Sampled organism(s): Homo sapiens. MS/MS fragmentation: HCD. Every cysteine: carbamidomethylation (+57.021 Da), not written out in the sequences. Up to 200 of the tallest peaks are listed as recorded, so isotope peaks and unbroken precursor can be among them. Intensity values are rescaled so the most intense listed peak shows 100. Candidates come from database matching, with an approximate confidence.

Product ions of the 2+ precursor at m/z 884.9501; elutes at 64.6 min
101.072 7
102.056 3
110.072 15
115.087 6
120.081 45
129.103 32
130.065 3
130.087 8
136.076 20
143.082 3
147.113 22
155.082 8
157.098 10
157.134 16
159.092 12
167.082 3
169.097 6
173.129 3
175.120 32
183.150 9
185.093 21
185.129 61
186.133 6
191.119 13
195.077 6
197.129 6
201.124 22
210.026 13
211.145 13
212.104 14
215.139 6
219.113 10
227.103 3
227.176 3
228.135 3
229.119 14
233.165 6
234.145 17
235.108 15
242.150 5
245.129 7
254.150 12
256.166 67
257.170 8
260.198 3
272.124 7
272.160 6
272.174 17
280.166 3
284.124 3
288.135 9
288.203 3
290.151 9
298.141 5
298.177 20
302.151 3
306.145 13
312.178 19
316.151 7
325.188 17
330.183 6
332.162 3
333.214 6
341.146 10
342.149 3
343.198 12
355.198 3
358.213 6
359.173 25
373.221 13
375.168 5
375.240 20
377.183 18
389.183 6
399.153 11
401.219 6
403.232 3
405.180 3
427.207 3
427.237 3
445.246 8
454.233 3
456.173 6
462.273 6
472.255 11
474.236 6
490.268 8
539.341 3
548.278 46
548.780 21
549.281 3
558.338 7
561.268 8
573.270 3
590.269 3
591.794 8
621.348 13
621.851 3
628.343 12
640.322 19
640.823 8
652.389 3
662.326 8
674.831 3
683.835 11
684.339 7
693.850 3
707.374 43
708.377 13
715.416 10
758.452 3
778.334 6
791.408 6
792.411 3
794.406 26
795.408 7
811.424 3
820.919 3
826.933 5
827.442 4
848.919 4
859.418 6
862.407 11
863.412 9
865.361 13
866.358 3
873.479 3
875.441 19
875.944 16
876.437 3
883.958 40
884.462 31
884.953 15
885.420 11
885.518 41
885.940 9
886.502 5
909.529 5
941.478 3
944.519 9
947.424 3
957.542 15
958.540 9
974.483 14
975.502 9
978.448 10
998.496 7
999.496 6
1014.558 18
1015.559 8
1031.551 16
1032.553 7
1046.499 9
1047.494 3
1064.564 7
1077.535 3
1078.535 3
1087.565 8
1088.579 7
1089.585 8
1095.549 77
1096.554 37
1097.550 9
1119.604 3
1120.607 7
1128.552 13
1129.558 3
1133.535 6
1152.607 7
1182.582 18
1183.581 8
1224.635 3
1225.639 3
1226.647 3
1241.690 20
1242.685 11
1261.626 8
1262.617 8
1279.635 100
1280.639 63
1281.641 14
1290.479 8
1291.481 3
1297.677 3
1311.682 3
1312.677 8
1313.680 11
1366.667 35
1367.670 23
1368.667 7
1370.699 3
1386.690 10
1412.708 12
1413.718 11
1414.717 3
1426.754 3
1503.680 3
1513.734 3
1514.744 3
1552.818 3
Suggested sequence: IAAFSPSPGFSPYNVSK - 99%
Formula: C83H121N19O24
Calculated mass: 1767.8832 Da
Bonds covered: 13 of 16
Order taken from the database: I1-A2, P12-N14
Peak identities:
| m/z | ion |
|---|---|
| 115.087 | int AA-28 |
| 120.081 | immonium F |
| 129.103 | y1-18 |
| 130.087 | y1-17 |
| 136.076 | immonium Y |
| 143.082 | int AA |
| 147.113 | y1 |
| 155.082 | int PG |
| 157.098 | int SP-28 |
| 157.134 | a2 |
| 167.082 | int SP-18 |
| 185.093 | int SP |
| 185.129 | b2 |
| 186.133 | b2 isotope |
| 191.119 | int AF-28 |
| 219.113 | int AF |
| 234.145 | y2 |
| 235.108 | int FS |
| 256.166 | b3 |
| 257.170 | b3 isotope |
| 272.124 | int SPS |
| 288.135 | int AFS-18 |
| 290.151 | int AAF |
| 302.151 | int PGF |
| 306.145 | int AFS |
| 332.162 | int FSP |
| 333.214 | y3 |
| 375.168 | int PYN |
| 375.240 | a4 |
| 377.183 | int YNV |
| 389.183 | int SPGF |
| 403.232 | b4 |
| 462.273 | a5 |
| 472.255 | b5-18 |
| 474.236 | int PYNV |
| 490.268 | b5 |
| 548.278 | y10^2 |
| 548.780 | y10^2 isotope |
| 549.281 | y10^2 2nd isotope |
| 561.268 | int PYNVS |
| 573.270 | int PSPGFS |
| 591.794 | y11^2 |
| 640.322 | y12^2 |
| 640.823 | y12^2 isotope |
| 674.831 | y13-18^2 |
| 683.835 | y13^2 |
| 684.339 | y13^2 isotope |
| 707.374 | y6 |
| 708.377 | y6 isotope |
| 794.406 | y7 |
| 795.408 | y7 isotope |
| 884.953 | parent^2 |
| 941.478 | y8 |
| 975.502 | b10 |
| 998.496 | y9 |
| 999.496 | y9 isotope |
| 1077.535 | y10-18 |
| 1078.535 | y10-18 isotope |
| 1095.549 | y10 |
| 1096.554 | y10 isotope |
| 1097.550 | y10 2nd isotope |
| 1182.582 | y11 |
| 1183.581 | y11 isotope |
| 1261.626 | y12-18 |
| 1279.635 | y12 |
| 1280.639 | y12 isotope |
| 1281.641 | y12 2nd isotope |
| 1366.667 | y13 |
| 1367.670 | y13 isotope |
| 1368.667 | y13 2nd isotope |
| 1513.734 | y14 |
| 1514.744 | y14 isotope |